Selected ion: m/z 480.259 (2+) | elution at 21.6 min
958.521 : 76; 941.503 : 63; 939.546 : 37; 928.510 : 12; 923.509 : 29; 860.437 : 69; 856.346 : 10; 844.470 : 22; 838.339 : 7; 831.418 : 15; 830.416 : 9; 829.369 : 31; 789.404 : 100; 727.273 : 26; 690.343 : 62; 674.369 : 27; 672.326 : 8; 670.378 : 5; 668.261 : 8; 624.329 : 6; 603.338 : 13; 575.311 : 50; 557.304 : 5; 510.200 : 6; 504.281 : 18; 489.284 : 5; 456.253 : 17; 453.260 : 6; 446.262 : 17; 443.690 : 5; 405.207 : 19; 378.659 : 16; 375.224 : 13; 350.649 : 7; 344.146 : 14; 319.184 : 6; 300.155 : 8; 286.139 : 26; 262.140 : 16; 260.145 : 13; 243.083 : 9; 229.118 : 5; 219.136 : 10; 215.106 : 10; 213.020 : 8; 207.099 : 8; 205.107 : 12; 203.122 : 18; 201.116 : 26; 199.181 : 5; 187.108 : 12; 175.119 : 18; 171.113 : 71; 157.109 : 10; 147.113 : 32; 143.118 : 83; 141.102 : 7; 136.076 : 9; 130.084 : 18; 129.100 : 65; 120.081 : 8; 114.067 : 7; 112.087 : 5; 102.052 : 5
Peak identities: 147.113 is y1; 262.140 is y2; 375.224 is y3; 446.262 is y4; 575.311 is y5; 674.369 is y6; 789.404 is y7; 860.437 is y8; 171.113 is b2; 286.139 is b3; 130.084 is y1-NH3; 143.118 is a2; 300.155 is int VEA; 344.146 is int DVE
Best hit: VADVEALDK
P(correct): 0.90
Mods: none
Elemental formula: C41H70N10O16
Calculated mass: 958.4971 Da
Explained intensity: 40%
Bonds covered: 8 of 8
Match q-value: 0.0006
Neutral mass: 958.503 Da

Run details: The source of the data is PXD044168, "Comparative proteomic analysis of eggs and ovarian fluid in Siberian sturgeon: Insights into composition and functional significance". The analysed material came from Acipenser baerii. Digestion of the proteins employed trypsin. These spectra were measured on Orbitrap Exploris 480.